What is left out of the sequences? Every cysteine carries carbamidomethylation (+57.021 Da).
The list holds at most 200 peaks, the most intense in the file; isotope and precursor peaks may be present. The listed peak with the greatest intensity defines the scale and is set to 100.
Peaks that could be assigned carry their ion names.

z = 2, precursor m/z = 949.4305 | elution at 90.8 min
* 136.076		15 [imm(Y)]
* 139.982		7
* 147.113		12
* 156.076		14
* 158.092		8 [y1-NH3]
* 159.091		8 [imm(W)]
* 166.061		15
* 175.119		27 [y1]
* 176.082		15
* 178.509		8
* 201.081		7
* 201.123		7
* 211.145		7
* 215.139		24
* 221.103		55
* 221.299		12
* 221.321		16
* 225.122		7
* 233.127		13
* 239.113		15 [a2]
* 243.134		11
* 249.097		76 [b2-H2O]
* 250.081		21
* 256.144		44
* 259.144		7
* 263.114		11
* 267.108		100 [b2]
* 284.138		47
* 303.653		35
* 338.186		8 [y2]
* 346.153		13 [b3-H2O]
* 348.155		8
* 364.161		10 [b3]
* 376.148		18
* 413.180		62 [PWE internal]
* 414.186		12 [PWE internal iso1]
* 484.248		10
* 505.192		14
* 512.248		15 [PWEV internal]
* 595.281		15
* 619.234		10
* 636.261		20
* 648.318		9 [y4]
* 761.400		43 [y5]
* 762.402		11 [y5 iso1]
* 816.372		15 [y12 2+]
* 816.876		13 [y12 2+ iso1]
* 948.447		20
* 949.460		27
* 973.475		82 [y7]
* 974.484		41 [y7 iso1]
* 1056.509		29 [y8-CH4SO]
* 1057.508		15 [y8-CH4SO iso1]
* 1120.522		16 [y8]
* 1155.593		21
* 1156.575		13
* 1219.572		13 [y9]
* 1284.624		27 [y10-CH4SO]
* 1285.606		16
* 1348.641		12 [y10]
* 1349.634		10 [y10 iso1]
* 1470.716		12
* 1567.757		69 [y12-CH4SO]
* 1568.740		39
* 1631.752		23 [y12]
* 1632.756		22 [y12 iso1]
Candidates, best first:
1. EHPWEVM[Oxidation]PDLYFYR 99%
Molecular formula: C90H120N20O24S; Monoisotopic mass: 1896.8505 Da; Explained intensity: 56%; Bond coverage: 10 of 13; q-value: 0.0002; Precursor neutral mass: 1896.846 Da; Stretches of unproven order: E1-H2, P8-D9, Y11-F12

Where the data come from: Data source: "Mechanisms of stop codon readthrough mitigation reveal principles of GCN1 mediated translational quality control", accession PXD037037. The study's record names Caenorhabditis elegans and Homo sapiens. Proteolysis: trypsin. Run on Q Exactive HF, fragmented with HCD.